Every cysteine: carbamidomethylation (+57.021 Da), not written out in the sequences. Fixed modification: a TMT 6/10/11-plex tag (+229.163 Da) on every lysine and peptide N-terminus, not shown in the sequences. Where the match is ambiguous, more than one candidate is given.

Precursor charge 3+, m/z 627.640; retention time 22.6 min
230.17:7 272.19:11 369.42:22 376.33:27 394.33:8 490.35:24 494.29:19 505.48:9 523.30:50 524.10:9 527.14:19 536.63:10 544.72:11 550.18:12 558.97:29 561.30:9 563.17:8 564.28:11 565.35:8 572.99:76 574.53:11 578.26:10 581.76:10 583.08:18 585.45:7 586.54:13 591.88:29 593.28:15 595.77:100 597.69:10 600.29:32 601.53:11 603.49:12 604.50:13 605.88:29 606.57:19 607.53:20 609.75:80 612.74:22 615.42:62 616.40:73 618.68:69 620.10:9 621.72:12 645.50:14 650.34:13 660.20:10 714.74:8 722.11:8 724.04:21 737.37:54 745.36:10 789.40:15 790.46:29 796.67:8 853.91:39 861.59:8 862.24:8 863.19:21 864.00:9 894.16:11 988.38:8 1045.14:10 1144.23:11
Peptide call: EEEQDQGVSCNK, 0.90
Modifications: only the fixed ones
Elemental formula: C70[13C]8H127N19[15N]2O30S
Protein match: AT-rich interactive domain-containing protein 1A (ARID1A, O14497)
Taxon: Homo sapiens
Measured neutral mass: 1879.898 Da
Fragment assignments:
369.42 → y4^2+
376.33 → y1
490.35 → y2
523.30 → b7^2+
572.99 → b8^2+
607.53 → b9-H2O^2+
616.40 → b9^2+
621.72 → p-H2O^3+
650.34 → y3
737.37 → y4
745.36 → b4
988.38 → b6

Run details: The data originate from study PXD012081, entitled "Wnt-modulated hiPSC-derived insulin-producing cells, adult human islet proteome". Species of origin: Homo sapiens. Cells and islets lysed, FASP digestion, TMT 11-plex labelling, offline basic pH reversed-phase fractionation into 12 fractions; nanoLC (Accucore C18, 2.5 h gradient) on Orbitrap Fusion with multi-notch SPS-MS3 quantification. Experimental condition: run type: fraction series; material: hiPSC-derived pancreatic endocrine cells and adult pancreatic islets (mixed in TMT pool); extract: basic pH reversed-phase peptide fraction. Protease: trypsin. Setup: Orbitrap Fusion, CID. Expect fragment mass errors of up to 0.5 m/z.